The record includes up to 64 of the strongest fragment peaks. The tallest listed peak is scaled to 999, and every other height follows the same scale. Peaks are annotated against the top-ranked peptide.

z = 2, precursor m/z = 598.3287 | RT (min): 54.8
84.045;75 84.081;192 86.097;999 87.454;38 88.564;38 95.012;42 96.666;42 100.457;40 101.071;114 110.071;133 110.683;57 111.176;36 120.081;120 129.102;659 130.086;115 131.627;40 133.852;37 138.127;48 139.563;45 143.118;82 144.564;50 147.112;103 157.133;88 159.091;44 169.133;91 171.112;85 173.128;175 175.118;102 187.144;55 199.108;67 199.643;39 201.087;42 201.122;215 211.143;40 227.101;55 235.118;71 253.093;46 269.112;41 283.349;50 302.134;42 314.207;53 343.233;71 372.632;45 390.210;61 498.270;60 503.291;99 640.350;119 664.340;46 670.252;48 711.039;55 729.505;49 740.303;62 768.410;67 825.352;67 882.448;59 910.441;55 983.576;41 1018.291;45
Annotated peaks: 175.118 y1; 390.210 y3; 503.291 y4; 640.350 y5; 768.410 y6; 882.448 y7; 498.270 y8++; 201.122 b2; 314.207 b3; 173.128 a2; 84.045 imm Q-NH3; 86.097 imm L/I; 101.071 imm Q; 110.071 imm H
Suggested sequence: SLLNQHLNTR
Reliability: very strong
Modifications: none
Mass error: -3.4 ppm
Explained intensity: 42%
Backbone bonds with an ion: 7 of 9
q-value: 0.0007
Measured neutral mass: 1194.643 Da
Peptide ends: one end was not made by the enzyme

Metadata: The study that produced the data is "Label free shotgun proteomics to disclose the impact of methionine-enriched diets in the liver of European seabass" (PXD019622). Sample source (organism): Dicentrarchus labrax. Recorded for this sample: material: liver; time: 85 days of feeding. Proteins were proteolysed with trypsin. MS used: Q Exactive.